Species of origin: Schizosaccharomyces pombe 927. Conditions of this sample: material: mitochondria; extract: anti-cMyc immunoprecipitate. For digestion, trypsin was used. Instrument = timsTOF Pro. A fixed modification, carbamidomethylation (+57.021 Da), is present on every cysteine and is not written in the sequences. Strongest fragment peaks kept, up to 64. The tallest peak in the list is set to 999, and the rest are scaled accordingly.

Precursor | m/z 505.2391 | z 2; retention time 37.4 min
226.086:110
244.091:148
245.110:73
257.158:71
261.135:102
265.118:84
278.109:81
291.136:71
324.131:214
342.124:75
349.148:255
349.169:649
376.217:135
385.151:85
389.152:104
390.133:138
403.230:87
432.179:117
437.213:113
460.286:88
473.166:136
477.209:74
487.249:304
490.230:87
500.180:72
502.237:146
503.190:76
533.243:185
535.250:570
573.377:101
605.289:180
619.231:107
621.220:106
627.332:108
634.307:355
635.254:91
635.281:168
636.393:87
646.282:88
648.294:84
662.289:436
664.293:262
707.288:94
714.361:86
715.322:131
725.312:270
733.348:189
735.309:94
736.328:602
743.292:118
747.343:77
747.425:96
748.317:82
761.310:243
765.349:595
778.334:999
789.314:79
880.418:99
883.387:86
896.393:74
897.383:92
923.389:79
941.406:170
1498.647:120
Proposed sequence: LMMEETQK
Certainty: 0.99
Monoisotopic mass: 1008.4620 Da
Precursor error: +1.6 ppm
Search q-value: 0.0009
Protein: Putative inorganic phosphate transporter C1683.01 (SPBC1683.01, Q9P6J9)
Position in protein: 253-260
Organism: Schizosaccharomyces pombe
Precursor neutral mass: 1008.464 Da
Stretches of unproven order: Q7-K8
Labelled peaks: y3 = 376.217, y4-H2O = 487.249, y5 = 634.307, b6 = 735.309, y6-H2O = 747.343, y6-NH3 = 748.317, y6 = 765.349, y7 = 896.393